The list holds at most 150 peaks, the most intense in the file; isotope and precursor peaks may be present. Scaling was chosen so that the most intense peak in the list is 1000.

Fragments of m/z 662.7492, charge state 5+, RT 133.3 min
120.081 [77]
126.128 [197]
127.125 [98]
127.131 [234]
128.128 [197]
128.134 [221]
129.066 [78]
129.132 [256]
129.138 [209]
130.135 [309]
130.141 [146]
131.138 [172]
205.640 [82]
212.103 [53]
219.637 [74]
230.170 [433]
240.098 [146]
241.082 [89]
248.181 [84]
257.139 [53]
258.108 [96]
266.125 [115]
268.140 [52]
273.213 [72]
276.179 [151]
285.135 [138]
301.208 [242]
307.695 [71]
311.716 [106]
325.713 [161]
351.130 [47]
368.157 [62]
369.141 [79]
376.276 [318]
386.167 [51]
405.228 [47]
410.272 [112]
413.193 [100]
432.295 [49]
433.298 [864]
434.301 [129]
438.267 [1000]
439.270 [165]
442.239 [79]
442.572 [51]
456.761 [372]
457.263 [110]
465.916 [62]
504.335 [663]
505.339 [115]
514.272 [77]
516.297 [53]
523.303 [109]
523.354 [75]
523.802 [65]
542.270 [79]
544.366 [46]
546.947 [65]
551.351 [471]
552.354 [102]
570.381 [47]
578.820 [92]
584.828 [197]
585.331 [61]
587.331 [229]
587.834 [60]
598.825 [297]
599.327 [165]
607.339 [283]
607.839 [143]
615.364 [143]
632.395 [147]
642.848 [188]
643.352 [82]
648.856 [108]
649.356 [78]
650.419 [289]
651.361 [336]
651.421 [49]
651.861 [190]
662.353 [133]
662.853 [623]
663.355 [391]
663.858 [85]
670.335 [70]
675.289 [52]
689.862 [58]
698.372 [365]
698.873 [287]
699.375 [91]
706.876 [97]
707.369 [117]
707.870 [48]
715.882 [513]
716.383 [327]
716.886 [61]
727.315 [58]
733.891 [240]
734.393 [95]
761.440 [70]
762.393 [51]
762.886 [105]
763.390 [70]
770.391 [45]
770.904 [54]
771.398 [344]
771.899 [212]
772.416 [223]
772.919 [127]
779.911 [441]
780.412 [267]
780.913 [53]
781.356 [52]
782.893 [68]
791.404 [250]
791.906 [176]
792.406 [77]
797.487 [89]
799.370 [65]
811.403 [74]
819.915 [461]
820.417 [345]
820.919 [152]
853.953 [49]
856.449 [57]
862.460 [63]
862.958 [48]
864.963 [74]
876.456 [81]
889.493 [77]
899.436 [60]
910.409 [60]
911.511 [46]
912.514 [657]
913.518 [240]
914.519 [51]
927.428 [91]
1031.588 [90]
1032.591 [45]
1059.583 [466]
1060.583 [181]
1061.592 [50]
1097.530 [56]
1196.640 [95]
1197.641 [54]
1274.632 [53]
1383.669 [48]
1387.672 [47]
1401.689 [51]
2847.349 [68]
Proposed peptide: (+229.16)-AHIVFDFHQAADGIQEQQRQEQAGK(+229.16)
Posterior probability: 99%
Other contenders: n/a
Modifications: a TMT 6/10/11-plex tag on the N-terminus and a TMT 6/10/11-plex tag on K25; Chemical formula: C139[13C]8H227N41[15N]2O44; Calculated monoisotopic mass: 3308.7056 Da; Protein's organism: Homo sapiens
Peak annotations: Imm-F (120.081) | reporter ion (126.128) | reporter ion (127.125) | reporter ion (127.131) | reporter ion (128.128) | reporter ion (128.134) | int(AG) (129.066) | reporter ion (129.132) | reporter ion (129.138) | reporter ion (130.135) | reporter ion (130.141) | reporter ion (131.138) | b2^2+ (219.637) | cleaved tag (230.170) | int(QE-H2O) (240.098) | int(FH-CO) (257.139) | int(QE) (258.108) | int(HQ) (266.125) | a1 (273.213) | b3^2+ (276.179) | int(FH) (285.135) | b1 (301.208) | b4^2+ (325.713) | int(QEQ-H2O) (368.157) | y1 (376.276) | int(QEQ) (386.167) | a2 (410.272) | int(FHQ) (413.193) | y2 (433.298) | y2 isotope (434.301) | b2 (438.267) | b2 isotope (439.270) | b9^3+ (442.239) | b9^3+ isotope (442.572) | b6^2+ (456.761) | b6^2+ isotope (457.263) | b10^3+ (465.916) | y3 (504.335) | y3 isotope (505.339) | y7^2+ (523.303) | a3 (523.354) | y7^2+ isotope (523.802) | int(EQQR) (542.270) | b13^3+ (546.947) | b3 (551.351) | b3 isotope (552.354) | y8-NH3^2+ (578.820) | y8^2+ (587.331) | y8^2+ isotope (587.834) | b8^2+ (598.825) | b8^2+ isotope (599.327) | y4-NH3 (615.364) | y4 (632.395) | y9-NH3^2+ (642.848) | y9-NH3^2+ isotope (643.352) | b4 (650.419) | y9^2+ (651.361) | b4 isotope (651.421) | y9^2+ isotope (651.861) | b16^3+ (670.335) | b10-NH3^2+ (689.862) | b10^2+ (698.372) | b10^2+ isotope (698.873) | b10^2+ 2nd isotope (699.375) | y10-H2O^2+ (706.876) | y10-NH3^2+ (707.369) | y10-NH3^2+ isotope (707.870) | y10^2+ (715.882) | y10^2+ isotope (716.383) | y10^2+ 2nd isotope (716.886) | b11^2+ (733.891) | b11^2+ isotope (734.393) | y5 (761.440) | y11-H2O^2+ (770.904) | y11-NH3^2+ (771.398) | y11-NH3^2+ isotope (771.899) | y11^2+ (779.911) | y11^2+ isotope (780.412) | y11^2+ 2nd isotope (780.913) | b12-NH3^2+ (782.893) | b12^2+ (791.404) | b12^2+ isotope (791.906) | b12^2+ 2nd isotope (792.406) | b5 (797.487) | b13-NH3^2+ (811.403) | b13^2+ (819.915) | b13^2+ isotope (820.417) | b13^2+ 2nd isotope (820.919) | y13-NH3^2+ (856.449) | y13^2+ (864.963) | b14^2+ (876.456) | y6 (889.493) | b6 (912.514) | b6 isotope (913.518) | b6 2nd isotope (914.519) | a7 (1031.588) | a7 isotope (1032.591) | b7 (1059.583) | b7 isotope (1060.583) | b7 2nd isotope (1061.592) | b8 (1196.640) | b8 isotope (1197.641)

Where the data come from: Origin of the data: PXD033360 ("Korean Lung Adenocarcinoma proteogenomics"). Sample source (organism): Homo sapiens. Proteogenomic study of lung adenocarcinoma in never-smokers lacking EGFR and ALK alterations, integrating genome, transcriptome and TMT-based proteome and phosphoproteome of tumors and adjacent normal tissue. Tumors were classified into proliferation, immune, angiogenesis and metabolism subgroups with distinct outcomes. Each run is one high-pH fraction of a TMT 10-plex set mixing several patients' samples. Conditions of this sample: material: lung tissue; clinical group: never-smoker lung adenocarcinoma without EGFR or ALK alteration; extract: tryptic peptides, high-pH reversed-phase fraction, global proteome; fraction: 21. The peptides result from digestion with trypsin. The fragmentation method was HCD, and the measurements were made on Q Exactive.